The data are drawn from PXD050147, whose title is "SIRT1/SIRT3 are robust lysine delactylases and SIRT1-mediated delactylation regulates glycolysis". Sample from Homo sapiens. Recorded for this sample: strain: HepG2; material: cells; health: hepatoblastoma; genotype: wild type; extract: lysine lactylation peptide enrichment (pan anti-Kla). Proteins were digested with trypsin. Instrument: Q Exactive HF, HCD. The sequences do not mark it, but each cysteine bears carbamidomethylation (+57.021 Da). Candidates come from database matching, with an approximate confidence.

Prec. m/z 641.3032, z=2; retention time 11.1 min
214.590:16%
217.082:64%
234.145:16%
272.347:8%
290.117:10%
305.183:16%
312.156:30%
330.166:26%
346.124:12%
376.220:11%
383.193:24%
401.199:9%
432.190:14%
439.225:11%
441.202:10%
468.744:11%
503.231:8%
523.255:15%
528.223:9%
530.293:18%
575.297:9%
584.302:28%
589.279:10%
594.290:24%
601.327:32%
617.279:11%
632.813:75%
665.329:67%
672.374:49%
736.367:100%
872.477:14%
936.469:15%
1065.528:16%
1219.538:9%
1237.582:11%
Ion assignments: 234.145: y2 +SK, 305.183: y3 +A, 376.220: y4 +A, 523.255: y5 +M[Oxidation], 594.290: y6 +A, 665.329: y7 +A, 736.367: y8 +A, 468.744: y9++ +K[Lactyl], 1065.528: y10 +E, 217.082: b2 +SE, 346.124: b3 +E, 617.279: b5 +K[Lactyl]A, 530.293: y6-CH4SO, 601.327: y7-CH4SO, 589.279: y11-NH3++, 290.117: int(AAM[Oxidation]), 312.156: int(EK[Lactyl]-H2O), 330.166: int(EK[Lactyl])
Proposed peptides:
1) SEEK[Lactyl]AAAM[Oxidation]AASK: 90%
Modified residues: lactylation on K4 and oxidation on M8
Molecular formula: C51H88N14O22S
Intensity explained: 60%
Bond coverage: 9 of 11
Organism: Homo sapiens
Measured neutral mass: 1280.592 Da
Order not shown by the fragments: S1-E2, S11-K12